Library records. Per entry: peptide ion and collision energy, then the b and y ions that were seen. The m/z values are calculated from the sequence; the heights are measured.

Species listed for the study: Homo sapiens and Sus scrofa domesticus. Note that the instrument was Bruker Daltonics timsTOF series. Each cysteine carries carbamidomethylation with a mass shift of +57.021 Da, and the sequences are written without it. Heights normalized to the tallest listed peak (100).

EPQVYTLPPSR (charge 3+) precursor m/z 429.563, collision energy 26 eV
456.257:100 = y4;
359.204:44 = y3;
355.161:30 = b3;
833.452:27 = y7;
454.230:26 = b4;
569.341:18 = y5;
617.293:16 = b5;
718.341:8 = b6;
579.319:7 = y10^2+

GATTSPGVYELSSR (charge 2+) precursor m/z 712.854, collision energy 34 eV
1007.516:100 = y9;
349.183:96 = y3;
591.310:96 = y5;
910.463:91 = y8;
462.267:89 = y4;
1094.548:86 = y10;
754.373:82 = y6;
853.441:80 = y7;
1195.595:54 = y11;
1296.643:32 = y12;
418.193:20 = b5

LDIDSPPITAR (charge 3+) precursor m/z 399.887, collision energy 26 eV
327.700:100 = y6^2+;
856.452:87 = y8;
641.314:85 = b6;
557.341:77 = y5;
654.393:74 = y6;
347.204:56 = y3;
460.288:53 = y4;
741.425:45 = y7;
544.261:43 = b5;
738.367:43 = b7;
229.118:31 = b2

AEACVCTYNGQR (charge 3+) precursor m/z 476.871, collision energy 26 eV
474.242:100 = y4;
360.199:47 = y3;
738.353:46 = y6;
637.305:43 = y5;
898.384:37 = y7;
531.223:36 = b5;
449.695:33 = y7^2+;
432.155:32 = b4;
272.124:23 = b3;
997.452:9 = y8;
691.254:5 = b6

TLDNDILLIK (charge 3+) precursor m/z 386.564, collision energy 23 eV
486.365:100 = y4;
444.209:60 = b4;
243.686:43 = y4^2+;
559.236:43 = b5;
260.197:41 = y2;
373.281:40 = y3;
330.166:30 = b3;
215.139:17 = b2;
672.320:17 = b6

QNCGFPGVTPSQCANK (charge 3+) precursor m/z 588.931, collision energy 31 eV
402.687:100 = y7^2+;
761.304:99 = b7;
453.211:78 = y8^2+;
403.139:56 = b3;
460.161:53 = b4;
492.223:46 = y4;
704.282:46 = b6;
607.229:44 = b5;
804.367:36 = y7;
1061.504:33 = y10;
860.372:19 = b8;
620.282:9 = y5;
707.314:8 = y6

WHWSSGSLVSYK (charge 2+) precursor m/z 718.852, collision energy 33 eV
510.225:100 = b3;
324.146:94 = b2;
496.277:88 = y4;
696.393:67 = y6;
1113.557:60 = y10;
397.208:55 = y3;
753.414:47 = y7;
927.478:26 = y9

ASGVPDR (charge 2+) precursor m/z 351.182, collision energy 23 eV
387.199:100 = y3;
543.289:53 = y5;
630.321:42 = y6;
486.267:20 = y4;
290.146:19 = y2

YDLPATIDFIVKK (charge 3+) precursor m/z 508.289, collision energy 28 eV
279.098:100 = b2;
375.231:91 = y6^2+;
392.182:78 = b3;
749.456:76 = y6;
275.208:73 = y2;
566.342:64 = y10^2+;
963.587:54 = y8;
634.429:52 = y5;
1131.677:50 = y10;
374.276:43 = y3;
487.360:42 = y4;
862.540:20 = y7;
1034.625:9 = y9